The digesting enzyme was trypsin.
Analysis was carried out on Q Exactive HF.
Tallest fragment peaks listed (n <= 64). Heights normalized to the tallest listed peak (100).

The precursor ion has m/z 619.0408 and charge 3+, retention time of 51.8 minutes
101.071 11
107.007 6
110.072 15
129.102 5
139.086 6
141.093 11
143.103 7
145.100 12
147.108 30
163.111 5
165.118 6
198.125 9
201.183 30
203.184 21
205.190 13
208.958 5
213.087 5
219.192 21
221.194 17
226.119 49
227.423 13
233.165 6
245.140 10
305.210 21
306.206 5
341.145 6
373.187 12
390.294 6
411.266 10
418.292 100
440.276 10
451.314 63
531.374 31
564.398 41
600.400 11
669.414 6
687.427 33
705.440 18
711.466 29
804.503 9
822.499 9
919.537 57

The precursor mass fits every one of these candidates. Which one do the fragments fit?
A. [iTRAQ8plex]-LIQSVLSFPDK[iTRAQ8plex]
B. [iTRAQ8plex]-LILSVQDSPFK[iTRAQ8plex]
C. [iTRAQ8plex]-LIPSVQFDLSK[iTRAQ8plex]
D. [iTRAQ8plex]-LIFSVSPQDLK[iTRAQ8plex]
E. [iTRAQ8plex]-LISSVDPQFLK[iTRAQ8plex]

[iTRAQ8plex]-LISSVDPQFLK[iTRAQ8plex], candidate E. Matches among the b and y ions: 3 for A, 3 for B, 3 for C, 4 for D and 8 for E.

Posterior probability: 99%
Assigned peaks:
101.071: imm. Q
213.087: internal DP
226.119: internal PQ
305.210: tag ion
341.145: internal DPQ
390.294: a1
418.292: b1
451.314: y1
531.374: b2
564.398: y2
600.400: b3-H2O
687.427: b4-H2O
705.440: b4
711.466: y3
804.503: b5
822.499: y4-NH3
919.537: b6